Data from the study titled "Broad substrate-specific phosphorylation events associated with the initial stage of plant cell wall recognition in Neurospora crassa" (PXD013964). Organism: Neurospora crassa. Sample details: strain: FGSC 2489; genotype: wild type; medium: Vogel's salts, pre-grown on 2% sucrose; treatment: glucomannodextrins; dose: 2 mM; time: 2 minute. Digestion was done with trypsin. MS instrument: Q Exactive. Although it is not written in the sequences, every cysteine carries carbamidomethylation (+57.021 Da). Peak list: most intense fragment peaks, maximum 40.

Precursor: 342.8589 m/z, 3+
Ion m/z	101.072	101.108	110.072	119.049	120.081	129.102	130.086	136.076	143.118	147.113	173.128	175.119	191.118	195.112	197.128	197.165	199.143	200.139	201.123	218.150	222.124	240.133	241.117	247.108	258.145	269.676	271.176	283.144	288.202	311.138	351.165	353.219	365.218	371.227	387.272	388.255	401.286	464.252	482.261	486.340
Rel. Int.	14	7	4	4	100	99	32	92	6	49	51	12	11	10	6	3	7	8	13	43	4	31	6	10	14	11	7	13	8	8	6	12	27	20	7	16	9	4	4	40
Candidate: KELQYFAK, confident
Mods: none | Molecular formula: C49H75N11O13 | Mass error: +0.3 ppm | Bonds covered: 5 of 7 | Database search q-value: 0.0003 | From protein: Phosphoglycerate kinase (pgk-1, P38667) | Position in protein: 192-199 | Protein's organism: Neurospora crassa | Measured neutral mass: 1025.555 Da
Fragment ions: 101.072 (immonium Q) | 101.108 (a1) | 120.081 (immonium F) | 129.102 (y1-H2O) | 130.086 (y1-NH3) | 136.076 (immonium Y) | 147.113 (y1) | 200.139 (y2-H2O) | 201.123 (y2-NH3) | 218.150 (y2) | 240.133 (b2-H2O) | 241.117 (b2-NH3) | 258.145 (b2) | 283.144 (internal YF-CO) | 311.138 (internal YF) | 353.219 (b3-H2O) | 365.218 (y3) | 371.227 (b3) | 482.261 (b4-NH3)